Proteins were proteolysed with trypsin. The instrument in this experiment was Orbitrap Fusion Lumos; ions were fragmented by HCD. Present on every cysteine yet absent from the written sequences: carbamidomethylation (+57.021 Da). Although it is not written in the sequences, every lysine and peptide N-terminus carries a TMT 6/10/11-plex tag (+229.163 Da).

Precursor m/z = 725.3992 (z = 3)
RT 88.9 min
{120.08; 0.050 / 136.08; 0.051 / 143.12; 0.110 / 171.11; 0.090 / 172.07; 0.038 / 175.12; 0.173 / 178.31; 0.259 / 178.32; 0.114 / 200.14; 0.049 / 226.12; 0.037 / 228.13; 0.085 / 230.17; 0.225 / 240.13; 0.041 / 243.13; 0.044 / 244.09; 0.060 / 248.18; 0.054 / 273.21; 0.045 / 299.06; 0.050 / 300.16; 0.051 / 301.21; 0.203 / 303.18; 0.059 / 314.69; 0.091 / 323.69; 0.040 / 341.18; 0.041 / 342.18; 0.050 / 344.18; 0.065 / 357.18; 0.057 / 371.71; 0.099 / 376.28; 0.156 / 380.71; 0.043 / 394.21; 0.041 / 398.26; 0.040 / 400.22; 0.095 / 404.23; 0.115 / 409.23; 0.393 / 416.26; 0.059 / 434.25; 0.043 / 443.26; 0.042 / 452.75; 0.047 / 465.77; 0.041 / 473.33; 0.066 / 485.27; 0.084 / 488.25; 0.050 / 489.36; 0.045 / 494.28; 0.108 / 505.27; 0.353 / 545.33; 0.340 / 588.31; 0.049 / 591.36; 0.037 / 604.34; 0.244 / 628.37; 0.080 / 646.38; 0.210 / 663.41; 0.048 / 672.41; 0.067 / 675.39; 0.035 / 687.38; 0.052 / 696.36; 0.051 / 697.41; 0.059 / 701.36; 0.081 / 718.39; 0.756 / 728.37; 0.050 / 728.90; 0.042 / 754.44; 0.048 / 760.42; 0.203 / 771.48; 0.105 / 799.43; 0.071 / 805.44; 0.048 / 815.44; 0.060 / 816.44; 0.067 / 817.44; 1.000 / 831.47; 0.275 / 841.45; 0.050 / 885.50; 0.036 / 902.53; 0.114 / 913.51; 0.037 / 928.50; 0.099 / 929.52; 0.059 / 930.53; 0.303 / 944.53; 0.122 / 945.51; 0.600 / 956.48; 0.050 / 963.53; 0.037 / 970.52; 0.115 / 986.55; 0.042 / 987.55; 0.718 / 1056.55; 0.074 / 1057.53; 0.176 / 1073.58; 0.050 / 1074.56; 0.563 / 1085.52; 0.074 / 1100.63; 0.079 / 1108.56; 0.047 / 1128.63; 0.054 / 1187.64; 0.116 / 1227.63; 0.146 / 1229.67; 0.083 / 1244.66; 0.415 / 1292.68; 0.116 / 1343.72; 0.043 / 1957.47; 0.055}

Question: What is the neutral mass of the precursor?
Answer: 2173.176 Da, calculated as (m/z − 1.00728) × 3.

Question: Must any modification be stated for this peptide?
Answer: No, none.

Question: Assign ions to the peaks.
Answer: 175.12 is y1, 303.18 is y2, 404.23 is y3, 505.27 is y4, 604.34 is y5, 718.39 is y6, 831.47 is y7, 945.51 is y8, 1074.56 is y9, 1187.64 is y10, 1244.66 is y11, 815.44 is y15^2, 301.21 is b1, 398.26 is b2, 545.33 is b3, 646.38 is b4, 760.42 is b5, 817.44 is b6, 930.53 is b7, 987.55 is b8, 1100.63 is b9, 1229.67 is b10, 1343.72 is b11, 488.25 is y4-NH3, 701.36 is y6-NH3, 1056.55 is y9-H2O, 1057.53 is y9-NH3, 1227.63 is y11-NH3, 628.37 is b4-H2O, 799.43 is b6-H2O, 913.51 is b7-NH3, 970.52 is b8-NH3, 273.21 is a1, 902.53 is a7, 143.12 is internal-GL-CO, 171.11 is internal-GL, 172.07 is internal-NG, 200.14 is internal-NI-CO, 228.13 is internal-NI, 243.13 is internal-LE, 244.09 is internal-EN, 300.16 is internal-GLE, 342.18 is internal-NIN, 357.18 is internal-LEN, 120.08 is imm. F, 230.17 is intact tag

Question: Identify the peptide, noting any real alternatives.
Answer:
1. APFTNGLGLENINVTTQR, 99%

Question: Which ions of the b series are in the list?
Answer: b1, b2, b3, b4, b5, b6, b7, b8, b9, b10 and b11.

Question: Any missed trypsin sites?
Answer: Zero missed sites.

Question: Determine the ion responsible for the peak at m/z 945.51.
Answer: The m/z 945.51 peak is y8, meaning the last 8 residues (NINVTTQR), charge 1+.